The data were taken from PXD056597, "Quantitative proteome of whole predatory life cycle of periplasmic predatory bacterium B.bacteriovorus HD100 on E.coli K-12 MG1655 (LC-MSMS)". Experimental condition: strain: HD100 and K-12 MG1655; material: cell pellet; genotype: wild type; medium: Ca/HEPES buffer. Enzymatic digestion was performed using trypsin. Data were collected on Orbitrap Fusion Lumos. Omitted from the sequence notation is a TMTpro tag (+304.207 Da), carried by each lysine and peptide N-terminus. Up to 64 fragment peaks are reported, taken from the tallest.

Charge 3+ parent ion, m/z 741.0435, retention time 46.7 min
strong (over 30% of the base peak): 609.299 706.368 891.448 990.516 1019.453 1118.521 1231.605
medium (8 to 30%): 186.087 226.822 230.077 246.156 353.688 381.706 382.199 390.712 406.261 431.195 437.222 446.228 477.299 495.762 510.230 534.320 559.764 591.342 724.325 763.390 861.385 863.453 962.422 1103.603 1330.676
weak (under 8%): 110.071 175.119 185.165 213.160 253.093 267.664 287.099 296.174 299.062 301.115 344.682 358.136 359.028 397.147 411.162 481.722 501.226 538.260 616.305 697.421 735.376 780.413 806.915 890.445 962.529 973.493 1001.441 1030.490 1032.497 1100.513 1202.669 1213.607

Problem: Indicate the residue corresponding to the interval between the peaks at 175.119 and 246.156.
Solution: The gap is 71.037, which matches alanine (A), residue mass 71.037.

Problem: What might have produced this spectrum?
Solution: {"TAGGDGQVLVGTHDAYEAR": 0.99}

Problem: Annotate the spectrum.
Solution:
110.071 Imm-H
175.119 y1+
185.165 internal VL-CO
186.087 internal GQ
213.160 internal VL
230.077 internal GGD
246.156 y2+
253.093 internal HD
287.099 internal GGDG
301.115 internal DGQ
358.136 internal GDGQ
406.261 b1+
411.162 internal GTHD
431.195 y7++
477.299 b2+
481.722 y8++
501.226 y9-H2O++
510.230 y9++
534.320 b3+
538.260 y4+
559.764 y10++
591.342 b4+
609.299 y5+
616.305 y11++
706.368 b5+
724.325 y6+
763.390 b6+
806.915 b14++
861.385 y7+
863.453 a7+
891.448 b7+
962.422 y8+
973.493 b8-NH3+
990.516 b8+
1001.441 y9-H2O+
1019.453 y9+
1100.513 y10-H2O+
1103.603 b9+
1118.521 y10+
1202.669 b10+
1231.605 y11+
1330.676 y12+

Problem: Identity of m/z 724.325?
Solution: The ion y6+ accounts for m/z 724.325: the last 6 residues (DAYEAR), charge 1+.